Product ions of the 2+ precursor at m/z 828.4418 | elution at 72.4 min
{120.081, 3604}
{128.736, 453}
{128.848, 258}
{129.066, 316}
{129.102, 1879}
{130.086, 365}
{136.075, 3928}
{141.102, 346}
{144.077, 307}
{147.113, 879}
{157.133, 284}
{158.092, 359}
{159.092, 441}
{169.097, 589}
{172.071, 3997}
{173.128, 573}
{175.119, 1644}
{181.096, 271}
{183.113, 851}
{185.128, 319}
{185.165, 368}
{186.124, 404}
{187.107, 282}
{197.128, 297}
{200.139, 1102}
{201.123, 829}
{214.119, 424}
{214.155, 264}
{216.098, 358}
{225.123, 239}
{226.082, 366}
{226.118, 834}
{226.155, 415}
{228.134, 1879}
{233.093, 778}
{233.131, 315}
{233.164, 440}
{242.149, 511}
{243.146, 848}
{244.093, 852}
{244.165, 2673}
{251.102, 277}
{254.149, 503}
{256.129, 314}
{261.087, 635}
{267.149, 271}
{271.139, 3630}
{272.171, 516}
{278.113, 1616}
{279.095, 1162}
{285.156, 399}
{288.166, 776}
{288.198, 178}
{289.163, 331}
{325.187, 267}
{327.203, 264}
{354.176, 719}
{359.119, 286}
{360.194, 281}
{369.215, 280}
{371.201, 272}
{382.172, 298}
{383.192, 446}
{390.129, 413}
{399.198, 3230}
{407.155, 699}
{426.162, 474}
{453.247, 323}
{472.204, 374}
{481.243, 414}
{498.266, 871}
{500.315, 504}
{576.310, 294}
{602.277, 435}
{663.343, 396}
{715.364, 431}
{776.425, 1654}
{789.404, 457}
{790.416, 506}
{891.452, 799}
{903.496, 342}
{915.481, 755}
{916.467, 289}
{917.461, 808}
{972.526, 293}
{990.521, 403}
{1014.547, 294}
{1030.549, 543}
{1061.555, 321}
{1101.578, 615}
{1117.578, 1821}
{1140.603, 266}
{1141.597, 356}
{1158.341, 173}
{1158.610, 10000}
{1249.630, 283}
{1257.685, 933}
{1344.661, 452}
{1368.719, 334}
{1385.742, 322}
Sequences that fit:
  [+57.0215]-GGVQVPAVDISSSLGGR - 75%
  something else - 25%
Neutral mass: 1654.869 Da
Matched peaks: 1158.61 y12; 172.07 b2; 271.14 b3; 399.20 b4; 228.13 internal LGG; 776.43 y8; 175.12 y1; 1257.69 y13; 498.27 b5; 243.15 a3; 891.45 y9; 383.19 internal PAVD; 481.24 b5-NH3; 990.52 y10; 285.16 internal GVQ; 663.34 y7; 158.09 y1-NH3; 1141.60 y12-H2O iso1; 1368.72 y14-NH3; 289.16 y3; 1385.74 y14; 1061.56 y11; 144.08 a2; 382.17 b4-NH3; 576.31 y6; 371.20 a4; 325.19 internal QVP; 1140.60 y12-H2O; 327.20 internal VQV

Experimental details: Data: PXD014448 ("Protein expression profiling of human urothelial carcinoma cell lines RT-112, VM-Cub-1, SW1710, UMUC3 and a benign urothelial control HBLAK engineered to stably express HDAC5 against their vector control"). The sample was taken from Homo sapiens. Experimental condition: strain: SW1710; material: cultured cells; genotype: empty vector control; health: urothelial carcinoma; medium: DMEM GlutaMAX with 10% fetal calf serum. Enzymatic digestion was performed using trypsin. Instrument: Q Exactive; fragmentation: HCD.